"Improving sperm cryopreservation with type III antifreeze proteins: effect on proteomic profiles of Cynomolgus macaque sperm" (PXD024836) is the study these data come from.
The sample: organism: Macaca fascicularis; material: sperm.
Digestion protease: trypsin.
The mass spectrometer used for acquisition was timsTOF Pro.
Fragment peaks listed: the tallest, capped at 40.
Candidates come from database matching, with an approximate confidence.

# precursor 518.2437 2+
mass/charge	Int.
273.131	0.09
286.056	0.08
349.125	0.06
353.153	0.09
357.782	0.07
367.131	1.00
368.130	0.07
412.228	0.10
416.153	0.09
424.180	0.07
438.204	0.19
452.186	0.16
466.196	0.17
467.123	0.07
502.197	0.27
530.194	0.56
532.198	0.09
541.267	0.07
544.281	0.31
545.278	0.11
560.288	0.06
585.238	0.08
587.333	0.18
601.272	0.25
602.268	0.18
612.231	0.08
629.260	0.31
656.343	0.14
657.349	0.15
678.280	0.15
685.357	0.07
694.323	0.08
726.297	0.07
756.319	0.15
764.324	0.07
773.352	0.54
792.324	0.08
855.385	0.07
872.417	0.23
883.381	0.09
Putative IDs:
* YVNDHYPK (near certain)
Modified residues: none
Theoretical neutral mass: 1034.4821 Da
Mass error: -9.0 ppm
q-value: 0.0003
Fragment matches:
y4+	544.281
y6+	773.352
y7+	872.417
b5+	629.260
b6+	792.324
y6-NH3+	756.319
y7-NH3+	855.385
b5-NH3+	612.231
a6+	764.324
int. NDH	367.131
int. DHY	416.153
int. VNDH	466.196
int. NDHY	530.194